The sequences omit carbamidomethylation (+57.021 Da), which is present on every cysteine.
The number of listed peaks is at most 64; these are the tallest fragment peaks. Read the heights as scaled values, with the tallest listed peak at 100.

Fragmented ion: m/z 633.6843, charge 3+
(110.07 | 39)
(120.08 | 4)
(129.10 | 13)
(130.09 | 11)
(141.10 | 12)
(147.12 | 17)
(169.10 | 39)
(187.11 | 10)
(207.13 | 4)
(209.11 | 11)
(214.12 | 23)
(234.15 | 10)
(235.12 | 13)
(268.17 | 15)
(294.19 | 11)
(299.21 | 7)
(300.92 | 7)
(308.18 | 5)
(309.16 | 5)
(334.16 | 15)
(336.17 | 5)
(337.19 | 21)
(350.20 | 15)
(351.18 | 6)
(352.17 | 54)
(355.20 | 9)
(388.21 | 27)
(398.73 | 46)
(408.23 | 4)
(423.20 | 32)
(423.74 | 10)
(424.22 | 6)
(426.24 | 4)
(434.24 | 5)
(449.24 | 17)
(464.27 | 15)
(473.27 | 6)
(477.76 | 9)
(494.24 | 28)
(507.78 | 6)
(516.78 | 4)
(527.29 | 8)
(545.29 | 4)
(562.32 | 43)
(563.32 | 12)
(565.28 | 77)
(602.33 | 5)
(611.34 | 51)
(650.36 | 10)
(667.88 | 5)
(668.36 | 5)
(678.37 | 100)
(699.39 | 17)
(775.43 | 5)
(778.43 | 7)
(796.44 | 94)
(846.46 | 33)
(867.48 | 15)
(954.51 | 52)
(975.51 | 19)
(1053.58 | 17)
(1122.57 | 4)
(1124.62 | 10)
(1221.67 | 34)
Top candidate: DVHAAAIPAVSAPHLGSASK - 99%
Chemical formula: C83H135N25O26; Theoretical neutral mass: 1898.0010 Da; Precursor mass error: +15.8 ppm; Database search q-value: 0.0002; Measured neutral mass: 1898.031 Da; Residues the ladder does not order: D1-H3, G16-A18
Peak assignments: 147.12 (y_1), 234.15 (y_2), 449.24 (y_5), 562.32 (y_6), 699.39 (y_7), 350.20 (y_7^2), 796.44 (y_8), 398.73 (y_8^2), 867.48 (y_9), 434.24 (y_9^2), 954.51 (y_10), 477.76 (y_10^2), 1053.58 (y_11), 527.29 (y_11^2), 1124.62 (y_12), 1221.67 (y_13), 611.34 (y_13^2), 667.88 (y_14^2), 352.17 (b_3), 423.20 (b_4), 494.24 (b_5), 565.28 (b_6), 678.37 (b_7), 775.43 (b_8), 388.21 (b_8^2), 846.46 (b_9), 423.74 (b_9^2), 473.27 (b_10^2), 516.78 (b_11^2), 129.10 (y_1-H2O), 130.09 (y_1-NH3), 778.43 (y_8-H2O), 602.33 (y_13-H2O^2), 334.16 (b_3-H2O), 507.78 (b_11-H2O^2), 187.11 (a_2), 141.10 (internal PA-CO), 169.10 (internal PA), 207.13 (internal PH-CO), 209.11 (internal HA), 214.12 (internal AAA), 235.12 (internal PH), 268.17 (internal PAV), 308.18 (internal VHA), 351.18 (internal HAAA), 355.20 (internal PAVS), 426.24 (internal PAVSA), 110.07 (immonium H)

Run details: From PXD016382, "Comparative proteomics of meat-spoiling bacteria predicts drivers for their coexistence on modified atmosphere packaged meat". Conditions of this sample: material: bacterial cells; medium: meat simulation medium; time: exponential growth phase. Cleavage enzyme: trypsin. The fragmentation method was HCD, and the measurements were made on Q Exactive HF-X.